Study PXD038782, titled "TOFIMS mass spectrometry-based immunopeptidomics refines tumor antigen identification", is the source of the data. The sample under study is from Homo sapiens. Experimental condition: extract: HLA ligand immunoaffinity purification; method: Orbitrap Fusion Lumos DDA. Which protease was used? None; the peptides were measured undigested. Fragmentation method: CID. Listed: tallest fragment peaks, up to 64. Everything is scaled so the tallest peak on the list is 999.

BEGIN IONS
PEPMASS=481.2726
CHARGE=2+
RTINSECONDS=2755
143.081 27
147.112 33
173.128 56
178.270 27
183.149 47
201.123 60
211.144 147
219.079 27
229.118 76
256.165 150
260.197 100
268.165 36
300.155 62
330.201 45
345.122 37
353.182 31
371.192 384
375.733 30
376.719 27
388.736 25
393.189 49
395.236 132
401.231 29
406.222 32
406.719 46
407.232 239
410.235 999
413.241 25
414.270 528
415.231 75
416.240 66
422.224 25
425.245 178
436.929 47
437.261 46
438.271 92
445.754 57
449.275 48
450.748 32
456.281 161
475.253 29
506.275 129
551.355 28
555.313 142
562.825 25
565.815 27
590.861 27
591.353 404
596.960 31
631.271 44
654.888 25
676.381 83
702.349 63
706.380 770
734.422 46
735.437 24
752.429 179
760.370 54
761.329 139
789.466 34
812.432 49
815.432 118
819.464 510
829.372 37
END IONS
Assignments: 147.112 y1 +K, 260.197 y2 +I, 407.232 y3 +M[+15.9949], 591.353 y5 +IA, 706.380 y6 +D, 819.464 y7 +L, 410.235 y7++, 445.754 y8++ +A, 143.081 b2 +AA, 256.165 b3 +L, 371.192 b4 +D, 555.313 b6 +IA, 702.349 b7 +M[+15.9949], 815.432 b8 +I, 414.270 y4-CH4SO, 401.231 y7-H2O++, 353.182 b4-H2O, 449.275 prec-CH4SO++, 201.123 internal LD-CO, 219.079 internal AM[+15.9949], 229.118 internal LD, 300.155 internal ALD, 413.241 internal ALDI
What it could be:
1. AALDIAM[+15.9949]IK - secure
Mods: oxidation on M7
Formula: C42H76N10O13S
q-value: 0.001
From protein: Acyl-CoA dehydrogenase family member 10 (ACAD10, Q6JQN1)
Location: 989-997
Precursor neutral mass: 960.531 Da